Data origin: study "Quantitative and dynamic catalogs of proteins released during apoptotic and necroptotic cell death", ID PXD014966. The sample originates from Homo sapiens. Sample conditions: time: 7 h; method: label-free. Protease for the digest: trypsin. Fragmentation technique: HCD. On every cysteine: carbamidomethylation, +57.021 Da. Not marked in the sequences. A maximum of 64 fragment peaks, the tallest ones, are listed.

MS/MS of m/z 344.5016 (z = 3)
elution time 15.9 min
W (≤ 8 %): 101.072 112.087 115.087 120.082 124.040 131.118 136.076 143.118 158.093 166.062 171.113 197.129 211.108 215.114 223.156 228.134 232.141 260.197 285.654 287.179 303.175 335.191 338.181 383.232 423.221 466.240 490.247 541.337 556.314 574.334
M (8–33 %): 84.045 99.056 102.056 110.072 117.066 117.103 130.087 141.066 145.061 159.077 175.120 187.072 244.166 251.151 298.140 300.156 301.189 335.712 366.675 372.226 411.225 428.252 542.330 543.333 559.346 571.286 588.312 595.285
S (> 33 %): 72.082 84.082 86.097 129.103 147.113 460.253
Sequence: GELHEQYR (secure)
Modified residues: none
Precursor error: -0.2 ppm
Intensity explained: 28%
Bond coverage: 6 of 7
From protein: Dedicator of cytokinesis protein 8 (DOCK8, Q8NF50)
Organism: Homo sapiens
Precursor neutral mass: 1030.483 Da
Annotation:
84.045: Imm-E-H2O
86.097: Imm-L/I
101.072: Imm-Q
102.056: Imm-E
110.072: Imm-H
112.087: Imm-R-NH3
136.076: Imm-Y
158.093: y1-NH3
159.077: a2
175.120: y1
187.072: b2
300.156: b3
338.181: y2
366.675: y5++
423.221: y6++
466.240: y3
595.285: y4